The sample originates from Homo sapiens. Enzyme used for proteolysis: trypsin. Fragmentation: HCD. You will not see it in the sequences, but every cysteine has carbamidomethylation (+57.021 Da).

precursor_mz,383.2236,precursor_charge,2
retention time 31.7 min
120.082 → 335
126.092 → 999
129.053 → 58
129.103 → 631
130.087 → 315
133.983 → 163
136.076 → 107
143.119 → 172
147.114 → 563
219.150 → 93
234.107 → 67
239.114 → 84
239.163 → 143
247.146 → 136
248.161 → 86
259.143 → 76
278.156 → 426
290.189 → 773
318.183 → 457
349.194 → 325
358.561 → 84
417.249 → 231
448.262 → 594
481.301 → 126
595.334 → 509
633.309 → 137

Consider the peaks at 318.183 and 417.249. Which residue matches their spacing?
Subtraction gives 99.066, which matches the residue mass of valine (V) (99.068).

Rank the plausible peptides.
(ac)-KFVAMK
Match confidence: high
Next best: -

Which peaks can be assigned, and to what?
m/z 290.19: a2
m/z 129.10: y1-H2O
m/z 448.26: y4
m/z 147.11: y1
m/z 595.33: y5
m/z 318.18: b2
m/z 278.16: y2
m/z 120.08: Imm-F
m/z 349.19: y3
m/z 130.09: y1-NH3
m/z 417.25: b3
m/z 143.12: a1
m/z 247.15: FV internal
m/z 219.15: FV-CO internal

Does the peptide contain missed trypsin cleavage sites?
Uncut after K1; total 1.